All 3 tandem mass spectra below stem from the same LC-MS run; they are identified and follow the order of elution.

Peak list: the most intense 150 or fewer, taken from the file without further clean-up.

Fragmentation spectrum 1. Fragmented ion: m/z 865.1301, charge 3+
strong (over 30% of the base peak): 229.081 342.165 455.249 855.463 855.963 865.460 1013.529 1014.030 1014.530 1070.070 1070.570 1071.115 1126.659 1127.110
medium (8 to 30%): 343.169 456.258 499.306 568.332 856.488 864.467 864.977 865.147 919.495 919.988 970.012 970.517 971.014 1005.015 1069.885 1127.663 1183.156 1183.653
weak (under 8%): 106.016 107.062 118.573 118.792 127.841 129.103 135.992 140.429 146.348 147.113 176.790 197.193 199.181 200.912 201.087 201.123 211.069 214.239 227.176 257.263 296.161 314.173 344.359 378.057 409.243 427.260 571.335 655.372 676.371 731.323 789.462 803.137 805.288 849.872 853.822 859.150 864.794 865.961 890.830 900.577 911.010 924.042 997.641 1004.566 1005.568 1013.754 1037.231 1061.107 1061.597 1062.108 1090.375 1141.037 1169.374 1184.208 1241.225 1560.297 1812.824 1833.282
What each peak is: y19++ = 1070.07, y18++ iso1 = 1014.03, y19++ iso1 = 1070.57, y18++ = 1013.53, b3 = 342.17, b2 = 229.08, y15++ = 855.46, y18++ iso2 = 1014.53, b4 = 455.25, y15++ iso1 = 855.96, y17++ = 970.01, y17++ iso1 = 970.52, y16++ = 919.50, y8++ = 499.31, y18-NH3++ = 1005.02, y17++ iso2 = 971.01, y21++ = 1183.16, b3 iso1 = 343.17, b5 = 568.33, y21++ iso1 = 1183.65, a3 = 314.17, internal-LL-CO = 199.18, internal-LL = 227.18, a2 = 201.09, b6 = 655.37, y1-H2O = 129.10, y10++ = 571.34, b2-H2O = 211.07, internal-LS = 201.12, y1 = 147.11
Best hit: [Acetyl]-ADLLLSTQPGREEGSPLELERLK 90%
PTMs: acetylation on the N-terminus
Organism: Homo sapiens

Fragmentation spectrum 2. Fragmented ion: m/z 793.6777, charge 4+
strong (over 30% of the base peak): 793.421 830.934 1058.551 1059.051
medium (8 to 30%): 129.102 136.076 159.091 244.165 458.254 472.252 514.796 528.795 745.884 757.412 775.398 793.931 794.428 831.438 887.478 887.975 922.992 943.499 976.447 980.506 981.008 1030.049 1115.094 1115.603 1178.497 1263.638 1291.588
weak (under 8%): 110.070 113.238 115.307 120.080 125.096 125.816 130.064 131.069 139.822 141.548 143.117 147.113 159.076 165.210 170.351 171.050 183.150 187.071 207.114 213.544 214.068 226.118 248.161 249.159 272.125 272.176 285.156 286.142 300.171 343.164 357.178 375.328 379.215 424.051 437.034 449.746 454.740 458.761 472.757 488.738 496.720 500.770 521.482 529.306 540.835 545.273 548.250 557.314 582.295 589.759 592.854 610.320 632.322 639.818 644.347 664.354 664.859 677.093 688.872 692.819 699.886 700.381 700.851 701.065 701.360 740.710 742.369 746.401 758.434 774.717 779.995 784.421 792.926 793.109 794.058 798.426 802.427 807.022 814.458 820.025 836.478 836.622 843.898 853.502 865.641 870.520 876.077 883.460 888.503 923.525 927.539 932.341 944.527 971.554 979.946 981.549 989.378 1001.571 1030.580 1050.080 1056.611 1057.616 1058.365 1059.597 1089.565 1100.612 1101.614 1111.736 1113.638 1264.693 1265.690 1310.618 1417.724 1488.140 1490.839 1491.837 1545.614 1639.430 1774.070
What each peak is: y19++ = 1058.55, y19++ iso1 = 1059.05, y14++ = 830.93, y17++ = 980.51, y17++ iso1 = 981.01, imm. W = 159.09, y14++ iso1 = 831.44, y15++ = 887.48, b8++ = 472.25, y16++ = 922.99, y2 = 244.17, y20++ = 1115.09, b7 = 757.41, b8 = 943.50, b9++ = 528.80, y20++ iso1 = 1115.60, y1-H2O = 129.10, y10 = 1263.64, y12++ = 745.88, y18++ = 1030.05, imm. Y = 136.08, y15++ iso1 = 887.98, b12++ = 664.35, y13++ = 802.43, b10++ = 557.31, y1 = 147.11, internal-LW-CO = 272.18, b12++ iso1 = 664.86, y22++ = 1264.69, internal-DALG = 357.18, y11++ = 688.87, internal-GVD = 272.13, b8++ iso1 = 472.76, internal-DA = 187.07, b13++ = 699.89, b6 = 644.35, internal-GVDA = 343.16, internal-LW = 300.17, internal-DA-CO = 159.08, b7++ = 379.22, internal-VDA = 286.14, y10++ = 632.32, b2-NH3 = 226.12, internal-GLN = 285.16
Best hit: NKKGSELWLGVDALGLNIYEQNDRLTPK 99%
PTMs: none
Organism: Homo sapiens

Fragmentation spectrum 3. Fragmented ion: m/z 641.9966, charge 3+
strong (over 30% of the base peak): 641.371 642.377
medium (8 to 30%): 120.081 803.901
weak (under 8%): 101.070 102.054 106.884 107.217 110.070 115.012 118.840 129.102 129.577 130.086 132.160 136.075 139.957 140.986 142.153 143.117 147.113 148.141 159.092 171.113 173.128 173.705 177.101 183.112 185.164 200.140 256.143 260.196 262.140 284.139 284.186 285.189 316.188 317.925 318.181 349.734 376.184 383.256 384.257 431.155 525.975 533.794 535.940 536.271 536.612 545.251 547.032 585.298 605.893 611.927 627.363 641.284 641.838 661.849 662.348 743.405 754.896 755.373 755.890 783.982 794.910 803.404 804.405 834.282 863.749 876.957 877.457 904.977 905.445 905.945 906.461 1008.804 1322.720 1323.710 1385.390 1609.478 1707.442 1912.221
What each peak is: imm. F = 120.08, y13++ iso1 = 803.90, y13++ = 803.40, y15++ = 905.45, y13+++ = 535.94, y15++ iso1 = 905.95, y13++ iso2 = 804.41, y1 = 147.11, y13+++ iso1 = 536.27, y2 = 262.14, y1-H2O = 129.10, b2 = 171.11, y11++ iso1 = 662.35, y11++ = 661.85, y3 = 376.18, imm. E = 102.05, a2 = 143.12, y1-NH3 = 130.09, imm. W = 159.09, b3 = 318.18
Best hit: IGFPWSEIRNISFNDK isolated at M+1 90%
PTMs: none

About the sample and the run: organism=Homo sapiens. Proteolytic enzyme: trypsin. Precursor fragmentation: HCD.